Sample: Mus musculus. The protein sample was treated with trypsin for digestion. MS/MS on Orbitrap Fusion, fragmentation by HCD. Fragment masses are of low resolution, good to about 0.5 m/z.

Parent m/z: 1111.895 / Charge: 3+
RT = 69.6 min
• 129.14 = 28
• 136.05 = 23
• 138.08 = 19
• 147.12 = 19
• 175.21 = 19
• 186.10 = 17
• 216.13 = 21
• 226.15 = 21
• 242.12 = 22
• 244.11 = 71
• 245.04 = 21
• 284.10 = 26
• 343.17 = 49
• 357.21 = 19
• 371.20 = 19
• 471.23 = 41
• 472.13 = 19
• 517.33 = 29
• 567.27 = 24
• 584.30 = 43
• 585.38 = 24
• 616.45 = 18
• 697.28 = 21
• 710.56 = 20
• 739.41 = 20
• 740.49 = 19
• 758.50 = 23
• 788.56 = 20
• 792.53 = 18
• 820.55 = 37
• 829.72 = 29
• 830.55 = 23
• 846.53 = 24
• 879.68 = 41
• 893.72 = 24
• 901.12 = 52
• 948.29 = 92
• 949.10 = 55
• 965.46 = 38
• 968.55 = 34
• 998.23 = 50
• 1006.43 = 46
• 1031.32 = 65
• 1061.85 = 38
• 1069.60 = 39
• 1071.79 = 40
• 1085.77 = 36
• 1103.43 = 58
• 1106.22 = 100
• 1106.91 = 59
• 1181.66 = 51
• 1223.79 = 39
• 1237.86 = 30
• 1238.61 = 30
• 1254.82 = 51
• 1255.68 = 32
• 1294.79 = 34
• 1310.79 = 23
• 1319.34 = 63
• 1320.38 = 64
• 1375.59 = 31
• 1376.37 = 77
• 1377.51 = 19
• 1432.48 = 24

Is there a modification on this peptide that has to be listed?
None.

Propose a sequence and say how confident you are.
* NEVQLLEIEKSHIHSQCEELQTEVEQLK, near certain

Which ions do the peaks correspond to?
y1	147.12
y4	517.33
y5	616.45
y7	846.53
y15^2+	901.12
y18^2+	1069.60
y21^2+	1254.82
y22^2+	1319.34
y23^2+	1375.59
y24^2+	1432.48
y25^3+	998.23
y26^3+	1031.32
b2	244.11
b3	343.17
b4	471.23
b5	584.30
b6	697.28
b15^2+	879.68
y1-18	129.14
y2-18	242.12
y3-17	371.20
b2-18	226.15
b5-17	567.27
a2	216.13
prec-18^3+	1106.22